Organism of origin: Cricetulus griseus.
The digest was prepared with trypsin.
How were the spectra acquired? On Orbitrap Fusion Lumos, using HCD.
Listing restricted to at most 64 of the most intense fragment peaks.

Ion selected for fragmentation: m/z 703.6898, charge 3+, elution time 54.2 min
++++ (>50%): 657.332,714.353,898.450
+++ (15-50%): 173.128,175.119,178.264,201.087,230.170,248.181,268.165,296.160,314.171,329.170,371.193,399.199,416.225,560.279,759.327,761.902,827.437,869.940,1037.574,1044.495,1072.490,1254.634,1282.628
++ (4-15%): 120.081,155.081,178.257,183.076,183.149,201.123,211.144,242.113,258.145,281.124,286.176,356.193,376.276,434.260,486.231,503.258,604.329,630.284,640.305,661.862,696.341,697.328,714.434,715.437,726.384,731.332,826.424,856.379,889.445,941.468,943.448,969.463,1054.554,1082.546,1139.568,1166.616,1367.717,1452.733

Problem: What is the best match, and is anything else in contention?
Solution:
  [+42.0106]-ASLGSEAEREPLLGPGSPGSR, very high, 99%

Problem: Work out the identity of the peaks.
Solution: y1 175.119, y4 416.225, y5 503.258, y6 560.279, y7 657.332, y7++ 329.170, y8 714.353, y9 827.437, y11 1037.574, y12 1166.616, y13++ 661.862, y14++ 726.384, y15++ 761.902, y16++ 826.424, y17++ 869.940, y18++ 898.450, b2 201.087, b3 314.171, b4 371.193, b9 943.448, b10 1072.490, b12 1282.628, b14 1452.733, y4-NH3 399.199, y5-NH3 486.231, y8-H2O 696.341, y8-NH3 697.328, y18-H2O++ 889.445, b2-H2O 183.076, b3-H2O 296.160, a3 286.176, a10 1044.495, a12 1254.634, internal GP 155.081, internal SL-CO 173.128, internal PL-CO 183.149, internal SL 201.123, internal PL 211.144, internal PGS 242.113, internal SLG 258.145, internal LGP 268.165

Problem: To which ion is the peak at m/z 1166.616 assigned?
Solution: Ion y12 is the peak at m/z 1166.616: the last 12 residues (EPLLGPGSPGSR), charge 1+.

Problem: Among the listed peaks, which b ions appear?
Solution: b2, b3, b4, b9, b10, b12 and b14.

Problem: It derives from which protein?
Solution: Major facilitator superfamily domain containing 8 (Mfsd8, A0A8C2LXQ0), residues 2 to 22.